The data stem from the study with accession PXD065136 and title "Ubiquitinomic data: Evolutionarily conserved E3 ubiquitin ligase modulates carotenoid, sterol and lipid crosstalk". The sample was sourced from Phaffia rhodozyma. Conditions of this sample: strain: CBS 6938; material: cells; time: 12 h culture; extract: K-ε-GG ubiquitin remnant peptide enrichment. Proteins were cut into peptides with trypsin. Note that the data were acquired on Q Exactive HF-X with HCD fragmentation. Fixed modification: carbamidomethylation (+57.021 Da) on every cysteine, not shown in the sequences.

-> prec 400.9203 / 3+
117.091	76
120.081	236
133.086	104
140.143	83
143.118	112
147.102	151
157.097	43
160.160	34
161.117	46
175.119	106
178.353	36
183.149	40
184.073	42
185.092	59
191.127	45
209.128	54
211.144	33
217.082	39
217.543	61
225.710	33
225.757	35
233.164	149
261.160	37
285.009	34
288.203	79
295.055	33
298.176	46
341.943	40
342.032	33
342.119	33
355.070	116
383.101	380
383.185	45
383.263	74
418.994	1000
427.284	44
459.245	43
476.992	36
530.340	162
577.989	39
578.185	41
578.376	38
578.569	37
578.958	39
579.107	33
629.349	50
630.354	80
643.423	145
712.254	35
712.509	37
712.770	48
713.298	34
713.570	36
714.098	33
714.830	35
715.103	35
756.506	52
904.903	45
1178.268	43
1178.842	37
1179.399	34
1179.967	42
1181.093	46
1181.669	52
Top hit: FISPLIK[GG]LR
Est. probability: 99%
Elemental formula: C57H97N15O13; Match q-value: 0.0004; Protein match: Carbonic anhydrase (A0A0F7SVE0); Protein positions: 141-149; Taxon: Phaffia rhodozyma; Stretches of unproven order: F1-I2
Explained peaks:
120.081	imm F
175.119	y(1)+
233.164	a(2)+
261.160	b(2)+
288.203	y(2)+
298.176	int(ISP)
427.284	y(6)++
530.340	y(3)+
643.423	y(4)+
756.506	y(5)+